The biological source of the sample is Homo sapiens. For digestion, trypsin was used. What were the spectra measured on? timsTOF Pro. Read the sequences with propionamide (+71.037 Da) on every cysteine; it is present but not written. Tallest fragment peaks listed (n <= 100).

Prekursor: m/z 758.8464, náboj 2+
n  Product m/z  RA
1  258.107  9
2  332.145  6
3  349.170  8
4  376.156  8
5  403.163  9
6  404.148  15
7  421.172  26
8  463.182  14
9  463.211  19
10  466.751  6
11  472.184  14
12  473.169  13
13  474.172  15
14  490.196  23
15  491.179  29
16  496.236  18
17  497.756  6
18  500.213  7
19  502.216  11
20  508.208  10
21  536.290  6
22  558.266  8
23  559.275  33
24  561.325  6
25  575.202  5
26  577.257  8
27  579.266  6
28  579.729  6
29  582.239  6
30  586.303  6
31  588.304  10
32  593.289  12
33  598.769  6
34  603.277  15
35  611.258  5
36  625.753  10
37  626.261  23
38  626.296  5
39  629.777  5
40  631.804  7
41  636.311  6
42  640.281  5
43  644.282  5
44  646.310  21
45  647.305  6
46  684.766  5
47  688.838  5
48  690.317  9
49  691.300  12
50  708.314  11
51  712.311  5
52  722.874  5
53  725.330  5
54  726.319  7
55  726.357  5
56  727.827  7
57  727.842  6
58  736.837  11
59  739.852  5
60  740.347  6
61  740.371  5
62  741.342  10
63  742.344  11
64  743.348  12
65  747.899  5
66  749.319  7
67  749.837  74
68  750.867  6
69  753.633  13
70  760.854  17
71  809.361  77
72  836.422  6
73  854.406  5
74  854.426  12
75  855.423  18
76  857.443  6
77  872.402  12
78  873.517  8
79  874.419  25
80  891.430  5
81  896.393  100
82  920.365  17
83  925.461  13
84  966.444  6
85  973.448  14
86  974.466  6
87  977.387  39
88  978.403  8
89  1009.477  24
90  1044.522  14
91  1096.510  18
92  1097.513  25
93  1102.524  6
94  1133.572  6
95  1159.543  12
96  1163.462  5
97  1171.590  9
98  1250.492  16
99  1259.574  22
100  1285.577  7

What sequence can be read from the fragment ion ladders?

The precursor appears at m/z 758.8464 with charge 2+; its neutral mass is 1515.678 Da.

y-ion series, C-terminus onward, starting at 19.018 (water plus a proton):
y2 349.170: +330.152 = a gap, perhaps C(+71.04) + R
y3 496.236: +147.066 = F
y4 611.258: +115.022 = D
y5 712.311: +101.053 = T
y6 809.361: +97.050 = P
y7 896.393: +87.032 = S
y8 1009.477: +113.084 = L/I
y9 1096.510: +87.033 = S
y10 1259.574: +163.064 = Y
Beyond the last y ion, up to the whole peptide (MH+): 257.11 = a gap, perhaps A + W, or E + Q

From the N-terminus, the b series, with one proton (1.007) as its origin:
b2 258.107: +257.100 = a gap, perhaps A + W, or E + Q
b3 421.172: +163.065 = Y
b4 508.208: +87.036 = S
b6 708.314: +200.106 = a gap, perhaps L/I + S, or T + V

Sequence with mass gaps: [257.100]YSLSPTDF[330.152]. Leu and Ile weigh the same, so both are written L.

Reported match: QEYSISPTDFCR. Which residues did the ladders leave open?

QE weighs 257.101, for the gap of 257.100.
C[Propionamide]R weighs 330.147, for the gap of 330.152.
The whole peptide comes to 1515.666 Da, against 1515.678 measured.

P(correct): 99%
Annotation:
349.170  y2
496.236  y3
611.258  y4
712.311  y5
809.361  y6
896.393  y7
1009.477  y8
1096.510  y9
1259.574  y10
258.107  b2
421.172  b3
508.208  b4
708.314  b6
332.145  y2-NH3
403.163  b3-H2O
404.148  b3-NH3
490.196  b4-H2O
491.179  b4-NH3
603.277  b5-H2O
690.317  b6-H2O
691.300  b6-NH3
749.837  parent-H2O^2